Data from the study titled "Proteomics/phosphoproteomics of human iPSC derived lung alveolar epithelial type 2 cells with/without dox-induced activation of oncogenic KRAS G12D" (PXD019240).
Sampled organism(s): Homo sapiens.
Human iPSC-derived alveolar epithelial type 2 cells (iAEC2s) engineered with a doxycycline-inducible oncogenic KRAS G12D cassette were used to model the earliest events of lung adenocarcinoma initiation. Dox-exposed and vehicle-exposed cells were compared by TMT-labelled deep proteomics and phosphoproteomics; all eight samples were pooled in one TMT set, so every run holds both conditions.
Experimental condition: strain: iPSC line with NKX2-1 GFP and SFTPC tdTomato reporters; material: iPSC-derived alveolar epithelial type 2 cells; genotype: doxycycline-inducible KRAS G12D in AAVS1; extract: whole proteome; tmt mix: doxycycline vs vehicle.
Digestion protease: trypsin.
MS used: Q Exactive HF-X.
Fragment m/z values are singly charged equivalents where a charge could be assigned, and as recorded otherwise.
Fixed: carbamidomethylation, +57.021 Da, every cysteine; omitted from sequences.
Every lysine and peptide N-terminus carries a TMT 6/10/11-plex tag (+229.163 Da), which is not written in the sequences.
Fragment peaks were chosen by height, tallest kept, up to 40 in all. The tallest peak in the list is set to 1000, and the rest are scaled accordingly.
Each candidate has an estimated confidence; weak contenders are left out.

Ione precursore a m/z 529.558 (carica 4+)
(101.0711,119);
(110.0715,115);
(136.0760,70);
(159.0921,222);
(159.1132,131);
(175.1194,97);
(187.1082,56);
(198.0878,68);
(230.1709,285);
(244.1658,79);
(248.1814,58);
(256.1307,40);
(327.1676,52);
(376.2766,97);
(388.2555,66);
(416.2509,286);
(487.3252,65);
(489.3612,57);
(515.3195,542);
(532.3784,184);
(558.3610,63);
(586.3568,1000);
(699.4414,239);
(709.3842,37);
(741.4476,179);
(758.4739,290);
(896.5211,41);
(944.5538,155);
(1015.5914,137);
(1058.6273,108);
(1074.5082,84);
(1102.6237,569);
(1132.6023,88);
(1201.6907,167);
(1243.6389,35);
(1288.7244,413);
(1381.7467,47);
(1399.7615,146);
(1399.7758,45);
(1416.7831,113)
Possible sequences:
#1 WVAIQSVSAWPEKR - 99%
Mods: only the fixed ones
Molecular formula: C93[13C]8H157N23[15N]2O24
Intensity explained: 84%
Bonds covered: 12 of 13
Measured neutral mass: 2114.203 Da
Order not fixed by the main ion series: P11-E12
Annotation: 175.1194 [y1]; 532.3784 [y2]; 758.4739 [y4]; 944.5538 [y5]; 1015.5914 [y6]; 1102.6237 [y7]; 1201.6907 [y8]; 1288.7244 [y9]; 1416.7831 [y10]; 416.2509 [b1]; 515.3195 [b2]; 586.3568 [b3]; 699.4414 [b4]; 741.4476 [y4-17]; 1399.7615 [y10-17]; 896.5211 [b6-18]; 388.2555 [a1]; 487.3252 [a2]; 558.3610 [a3]; 159.1132 [int. SV-28]; 187.1082 [int. SV]; 101.0711 [imm(Q)]; 159.0921 [imm(W)]; 230.1709 [whole tag]